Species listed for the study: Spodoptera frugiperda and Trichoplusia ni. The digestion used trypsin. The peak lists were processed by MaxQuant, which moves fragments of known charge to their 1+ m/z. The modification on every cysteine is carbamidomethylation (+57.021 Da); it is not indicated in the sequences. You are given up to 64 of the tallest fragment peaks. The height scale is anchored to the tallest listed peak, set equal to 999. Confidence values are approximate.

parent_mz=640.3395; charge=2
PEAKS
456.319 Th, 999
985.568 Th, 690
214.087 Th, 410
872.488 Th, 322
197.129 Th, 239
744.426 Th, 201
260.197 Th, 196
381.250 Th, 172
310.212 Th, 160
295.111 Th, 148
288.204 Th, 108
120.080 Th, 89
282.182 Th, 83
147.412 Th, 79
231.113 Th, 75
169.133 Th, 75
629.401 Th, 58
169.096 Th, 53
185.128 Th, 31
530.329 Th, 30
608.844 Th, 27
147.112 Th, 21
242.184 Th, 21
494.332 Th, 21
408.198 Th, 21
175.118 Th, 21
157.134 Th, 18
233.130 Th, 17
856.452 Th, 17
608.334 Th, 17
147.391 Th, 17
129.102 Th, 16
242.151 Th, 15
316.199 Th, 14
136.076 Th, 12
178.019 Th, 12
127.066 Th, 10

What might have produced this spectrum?
1) FM(ox)LQDVIELR, probability 99%

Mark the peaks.
  120.080 Imm-F
  175.118 y1
  231.113 b2-CH4SO
  288.204 y2
  295.111 b2
  408.198 b3
  530.329 y4
  629.401 y5
  744.426 y6
  872.488 y7
  985.568 y8

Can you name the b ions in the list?
b2 and b3.

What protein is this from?
Eukaryotic translation initiation factor 4 gamma 3 isoform X1 (LOC118281452, A0A9R0DKE6, Spodoptera frugiperda), residues 1253 to 1262; it is shared, with other genes numbering 2.

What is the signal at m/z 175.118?
Peak at m/z 175.118, assigned y1: the last residue (R), charge 1+.

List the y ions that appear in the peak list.
y1, y2, y4, y5, y6, y7 and y8.